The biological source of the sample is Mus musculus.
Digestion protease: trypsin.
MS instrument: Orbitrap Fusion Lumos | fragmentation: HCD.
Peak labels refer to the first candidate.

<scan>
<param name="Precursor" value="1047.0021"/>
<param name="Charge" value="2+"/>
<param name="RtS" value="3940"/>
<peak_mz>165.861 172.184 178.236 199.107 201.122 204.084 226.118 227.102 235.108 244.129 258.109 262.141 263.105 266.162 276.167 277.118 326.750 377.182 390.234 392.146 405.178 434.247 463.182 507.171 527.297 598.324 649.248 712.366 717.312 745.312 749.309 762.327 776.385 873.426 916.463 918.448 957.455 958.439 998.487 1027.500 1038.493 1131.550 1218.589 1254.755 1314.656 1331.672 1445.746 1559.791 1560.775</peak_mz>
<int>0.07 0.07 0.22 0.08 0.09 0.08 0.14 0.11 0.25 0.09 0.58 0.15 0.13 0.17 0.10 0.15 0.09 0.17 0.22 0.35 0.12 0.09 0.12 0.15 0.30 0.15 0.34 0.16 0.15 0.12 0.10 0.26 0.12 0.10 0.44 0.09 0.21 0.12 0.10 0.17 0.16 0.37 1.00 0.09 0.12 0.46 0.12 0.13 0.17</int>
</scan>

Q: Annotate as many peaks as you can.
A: 201.12: int. LS | 235.11: int. DF-CO | 244.13: y2-H2O | 258.11: b3 | 262.14: y2 | 263.11: int. DF | 266.16: int. HK | 277.12: int. FE | 377.18: a4 | 390.23: y3 | 392.15: int. DFE | 405.18: b4 | 463.18: int. ADFE | 507.17: int. DFED | 527.30: y4 | 598.32: y5 | 649.25: b6 | 712.37: y6 | 762.33: b7 | 916.46: y8 | 918.45: y16 2+ | 1027.50: y9-NH3 | 1038.49: p-NH3 2+ | 1131.55: y10 | 1218.59: y11 | 1314.66: y12-NH3 | 1331.67: y12 | 1559.79: y14

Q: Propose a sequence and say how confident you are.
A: AADFEDLLSSQGFNAHKDK
Probability: 99%

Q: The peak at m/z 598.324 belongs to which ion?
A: Ion y5 is the peak at m/z 598.324: the last 5 residues (AHKDK), charge 1+.

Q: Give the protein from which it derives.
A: Auxilin (Dnajc6, Q80TZ3), residues 804 to 822.

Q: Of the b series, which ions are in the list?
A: b3, b4, b6 and b7.